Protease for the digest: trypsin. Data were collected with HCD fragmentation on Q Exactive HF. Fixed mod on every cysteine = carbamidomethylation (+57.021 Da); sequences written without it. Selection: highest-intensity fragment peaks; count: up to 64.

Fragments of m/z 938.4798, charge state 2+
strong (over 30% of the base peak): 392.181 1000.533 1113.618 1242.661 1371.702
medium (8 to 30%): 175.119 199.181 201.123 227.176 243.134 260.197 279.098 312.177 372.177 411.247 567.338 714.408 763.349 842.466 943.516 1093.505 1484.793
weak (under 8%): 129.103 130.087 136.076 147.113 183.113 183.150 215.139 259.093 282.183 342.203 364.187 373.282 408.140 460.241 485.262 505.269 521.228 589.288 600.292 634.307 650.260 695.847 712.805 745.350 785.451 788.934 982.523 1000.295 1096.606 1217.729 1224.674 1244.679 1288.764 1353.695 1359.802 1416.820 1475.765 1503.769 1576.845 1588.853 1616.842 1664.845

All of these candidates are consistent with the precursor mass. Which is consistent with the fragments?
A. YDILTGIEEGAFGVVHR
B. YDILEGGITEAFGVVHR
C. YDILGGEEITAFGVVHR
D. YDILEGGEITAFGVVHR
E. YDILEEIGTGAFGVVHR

Choice E, YDILEEIGTGAFGVVHR.

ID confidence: 99%
Identified fragments:
175.119,y1
312.177,y2
411.247,y3
567.338,y5
714.408,y6
785.451,y7
842.466,y8
943.516,y9
1000.533,y10
1113.618,y11
1242.661,y12
1371.702,y13
1484.793,y14
279.098,b2
392.181,b3
505.269,b4
634.307,b5
763.349,b6
982.523,y10-18
1096.606,y11-17
1353.695,y13-18
745.350,b6-18
364.187,a3
199.181,int(IL-28)
215.139,int(LE-28)
227.176,int(IL)
243.134,int(LE)
259.093,int(EE)
342.203,int(DIL)
372.177,int(LEE)
485.262,int(ILEE)
136.076,imm(Y)